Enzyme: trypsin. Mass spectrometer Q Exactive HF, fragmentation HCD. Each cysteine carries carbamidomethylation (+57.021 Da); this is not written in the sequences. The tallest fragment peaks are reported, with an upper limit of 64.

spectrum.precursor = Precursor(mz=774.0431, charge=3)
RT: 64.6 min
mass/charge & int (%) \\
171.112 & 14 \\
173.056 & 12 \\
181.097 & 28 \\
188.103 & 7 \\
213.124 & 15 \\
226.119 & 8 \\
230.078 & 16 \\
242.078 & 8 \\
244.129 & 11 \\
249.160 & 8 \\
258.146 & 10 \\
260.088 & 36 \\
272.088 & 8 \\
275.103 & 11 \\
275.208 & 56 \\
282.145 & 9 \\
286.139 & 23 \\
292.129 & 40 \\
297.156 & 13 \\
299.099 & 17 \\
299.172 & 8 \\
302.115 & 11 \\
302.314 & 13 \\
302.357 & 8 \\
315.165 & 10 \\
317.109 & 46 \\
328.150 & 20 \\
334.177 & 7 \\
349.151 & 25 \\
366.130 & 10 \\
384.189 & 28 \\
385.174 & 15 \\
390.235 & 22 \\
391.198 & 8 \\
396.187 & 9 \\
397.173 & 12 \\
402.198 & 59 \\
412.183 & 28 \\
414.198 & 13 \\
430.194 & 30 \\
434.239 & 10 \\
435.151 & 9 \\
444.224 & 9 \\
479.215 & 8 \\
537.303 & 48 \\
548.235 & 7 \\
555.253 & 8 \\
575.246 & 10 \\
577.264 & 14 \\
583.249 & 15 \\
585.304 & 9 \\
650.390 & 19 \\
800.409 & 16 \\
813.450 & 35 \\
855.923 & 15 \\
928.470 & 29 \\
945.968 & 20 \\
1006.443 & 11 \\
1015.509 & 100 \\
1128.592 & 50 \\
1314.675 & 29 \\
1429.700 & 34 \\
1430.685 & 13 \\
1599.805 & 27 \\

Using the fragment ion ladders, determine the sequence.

Neutral precursor mass: 2319.107 Da, from m/z 774.0431 at charge 3+.

Take water plus a proton (19.018) as the start and read the y series from the C-terminus:
y2 275.208: +256.190 = maybe K + K
y3 390.235: +115.027 = D
y4 537.303: +147.068 = F
y5 650.390: +113.087 = L/I
y6 813.450: +163.060 = Y
y7 928.470: +115.020 = D
y8 1015.509: +87.039 = S
y9 1128.592: +113.083 = L/I
y10 1314.675: +186.083 = W
y11 1429.700: +115.025 = D
y13 1599.805: +170.105 = perhaps A + V, or G + L/I (order unknown)
Subtract the last y ion from the whole peptide (MH+): 720.31 = an unassigned stretch

Start at 1.007 (a proton) and follow the b series from the N-terminus:
b(n) 260.088: +259.081 = perhaps C(+57.02) + V, or M + Q (order unknown)
b(n) 317.109: +57.021 = G
b(n) 430.194: +113.085 = L/I
b(n) 1006.443: +576.249 = an unassigned stretch

Given the precursor mass, the b ion at 430.194 and the y ion at 1599.805 break bonds that are 291.12 apart: perhaps Q + Y (order unknown)

So far the sequence reads [259.081]GL[291.12][170.105]DWLSDYLFD[256.190], with masses in place of the unread parts. L stands for leucine or isoleucine, which have the same mass.

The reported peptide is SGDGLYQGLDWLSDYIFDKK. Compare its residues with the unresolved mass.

- SGD: calculated 259.080, observed 259.081
- YQ: calculated 291.122, observed 291.12
- GL: calculated 170.106, observed 170.105
- KK: calculated 256.190, observed 256.190
Total: 2319.106 Da calculated, 2319.107 Da from the precursor.

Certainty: very strong, 99%
Annotation:
ion	m/z
y_2	275.208
y_3	390.235
y_4	537.303
y_5	650.390
y_6	813.450
y_7	928.470
y_8	1015.509
y_9	1128.592
y_10	1314.675
y_11	1429.700
y_13	1599.805
y_13(2+)	800.409
y_15(2+)	945.968
b_3	260.088
b_4	317.109
b_5	430.194
b_10	1006.443
y_14-NH3(2+)	855.923
b_3-H2O	242.078
b_4-H2O	299.099
b_5-H2O	412.183
b_6-H2O	575.246
a_5	402.198
int(GL)	171.112
int(GD)	173.056
int(GDG)	230.078
int(DK)	244.129
int(DGL)	286.139
int(YQ)	292.129
int(QGL)	299.172
int(DW)	302.115
int(GLY)	334.177
int(YQG)	349.151
int(SDY)	366.130
int(FDK)	391.198
int(QGLD)	414.198
int(LSDY)	479.215